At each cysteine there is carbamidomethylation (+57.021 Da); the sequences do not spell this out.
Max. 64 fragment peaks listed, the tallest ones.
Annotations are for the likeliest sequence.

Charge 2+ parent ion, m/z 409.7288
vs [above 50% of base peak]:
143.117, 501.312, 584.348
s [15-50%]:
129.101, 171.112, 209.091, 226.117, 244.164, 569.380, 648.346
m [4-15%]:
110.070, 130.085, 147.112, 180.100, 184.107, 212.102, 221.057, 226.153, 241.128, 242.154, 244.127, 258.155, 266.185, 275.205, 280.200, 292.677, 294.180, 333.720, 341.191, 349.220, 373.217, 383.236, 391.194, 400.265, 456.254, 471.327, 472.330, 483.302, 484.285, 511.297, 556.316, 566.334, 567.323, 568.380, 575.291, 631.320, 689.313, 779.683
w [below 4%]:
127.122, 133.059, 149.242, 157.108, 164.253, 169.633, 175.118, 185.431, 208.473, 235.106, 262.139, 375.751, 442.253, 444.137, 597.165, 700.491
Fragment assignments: y1 +K 147.112, y2 +P 244.164, y3 +R 400.265, y4 +T 501.312, y5 +M[+15.9949] 648.346, b2 +GL 171.112, b5 +M[+15.9949]TR 575.291, y1-H2O 129.101, y1-NH3 130.085, y2-H2O 226.153, y3-NH3 383.236, y4-H2O 483.302, y4-NH3 484.285, y4-H2O++ 242.154, y5-CH4SO 584.348, y5-NH3 631.320, b5-CH4SO 511.297, a2 143.117
First choice: GLM[+15.9949]TRPK (secure)
Modified residues: oxidation on M3; Intensity explained: 60%; Observed mass: 817.443 Da

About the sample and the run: Proteolytic enzyme: trypsin. Which instrument and fragmentation? Orbitrap Fusion Lumos and HCD.